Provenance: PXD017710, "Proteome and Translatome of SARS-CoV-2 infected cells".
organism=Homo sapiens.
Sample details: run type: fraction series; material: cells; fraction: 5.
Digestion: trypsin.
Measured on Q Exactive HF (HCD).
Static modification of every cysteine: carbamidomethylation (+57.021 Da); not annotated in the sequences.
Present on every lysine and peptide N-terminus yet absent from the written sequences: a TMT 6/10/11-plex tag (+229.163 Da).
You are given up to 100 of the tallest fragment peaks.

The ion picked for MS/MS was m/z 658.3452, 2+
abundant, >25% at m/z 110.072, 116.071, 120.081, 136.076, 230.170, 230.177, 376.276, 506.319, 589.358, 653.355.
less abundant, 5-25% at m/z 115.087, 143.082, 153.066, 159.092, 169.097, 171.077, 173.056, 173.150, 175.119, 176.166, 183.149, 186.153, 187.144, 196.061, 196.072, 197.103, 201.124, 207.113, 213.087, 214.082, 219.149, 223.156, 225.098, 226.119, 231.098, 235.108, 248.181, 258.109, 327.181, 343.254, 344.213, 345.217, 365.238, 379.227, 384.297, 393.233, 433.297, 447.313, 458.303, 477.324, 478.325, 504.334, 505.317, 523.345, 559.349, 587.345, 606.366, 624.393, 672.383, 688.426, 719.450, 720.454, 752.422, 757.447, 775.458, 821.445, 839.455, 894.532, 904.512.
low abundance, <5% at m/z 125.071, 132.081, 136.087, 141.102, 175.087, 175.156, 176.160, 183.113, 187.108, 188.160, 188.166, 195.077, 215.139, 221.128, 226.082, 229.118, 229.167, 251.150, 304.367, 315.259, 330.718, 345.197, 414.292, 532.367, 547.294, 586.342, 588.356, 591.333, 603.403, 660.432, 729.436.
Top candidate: YIM(+15.99)VSFVDP, 99%
PTMs: oxidation on M3; Elemental formula: C59[13C]4H95N10[15N]O17S; Calculated mass: 1314.6733 Da; Precursor error: +2.0 ppm; Cleavages seen: 7 of 8; Species: Homo sapiens
Assignments: 116.071 [y1], 120.081 [Imm-F], 136.076 [Imm-Y], 213.087 [y2-H2O], 230.170 [cleaved tag], 231.098 [y2], 365.238 [a1], 393.233 [b1], 478.325 [a2], 506.319 [b2], 589.358 [b3-CH4SO], 653.355 [b3], 688.426 [b4-CH4SO], 752.422 [b4], 775.458 [b5-CH4SO], 821.445 [b5-H2O], 839.455 [b5]